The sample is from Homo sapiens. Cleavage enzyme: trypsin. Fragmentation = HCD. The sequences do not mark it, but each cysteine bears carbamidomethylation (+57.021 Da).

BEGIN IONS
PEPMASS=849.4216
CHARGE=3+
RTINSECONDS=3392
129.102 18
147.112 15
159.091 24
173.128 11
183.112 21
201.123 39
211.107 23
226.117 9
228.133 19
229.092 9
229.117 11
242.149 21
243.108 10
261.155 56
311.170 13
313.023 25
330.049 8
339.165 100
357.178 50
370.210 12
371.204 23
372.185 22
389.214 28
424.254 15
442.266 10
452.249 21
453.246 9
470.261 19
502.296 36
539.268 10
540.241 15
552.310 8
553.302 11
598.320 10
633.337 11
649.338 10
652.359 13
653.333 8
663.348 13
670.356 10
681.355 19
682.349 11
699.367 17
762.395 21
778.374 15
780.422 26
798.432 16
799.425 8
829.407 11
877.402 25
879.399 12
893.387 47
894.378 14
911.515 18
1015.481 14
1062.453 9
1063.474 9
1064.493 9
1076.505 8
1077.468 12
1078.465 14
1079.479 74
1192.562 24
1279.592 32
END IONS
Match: EVQLQTVINNQSLWDEM[+15.9949]LQNK, probability 99%
PTMs: oxidation on M17; Mass error: -2.1 ppm; Intensity explained: 69%; Protein: Thioredoxin domain-containing protein 3 (NME8, Q8N427); Organism: Homo sapiens; Observed mass: 2545.243 Da
Peak assignments: y_1 = 147.112 | y_2 = 261.155 | y_3 = 389.214 | y_4 = 502.296 | y_5 = 649.338 | y_6 = 778.374 | y_8 = 1079.479 | y_8++ = 540.241 | y_9 = 1192.562 | y_10 = 1279.592 | b_2 = 229.117 | b_3 = 357.178 | b_4 = 470.261 | b_5 = 598.320 | b_6 = 699.367 | b_7 = 798.432 | b_8 = 911.515 | y_1-H2O = 129.102 | y_3-H2O = 371.204 | y_3-NH3 = 372.185 | y_7-CH4SO = 829.407 | y_8-CH4SO = 1015.481 | y_8-NH3 = 1062.453 | b_2-H2O = 211.107 | b_3-H2O = 339.165 | b_4-H2O = 452.249 | b_6-H2O = 681.355 | b_7-H2O = 780.422 | a_2 = 201.123 | a_4 = 442.266 | VQ internal = 228.133 | NN internal = 229.092 | QL internal = 242.149 | NQ internal = 243.108 | QLQ internal = 370.210 | immonium W = 159.091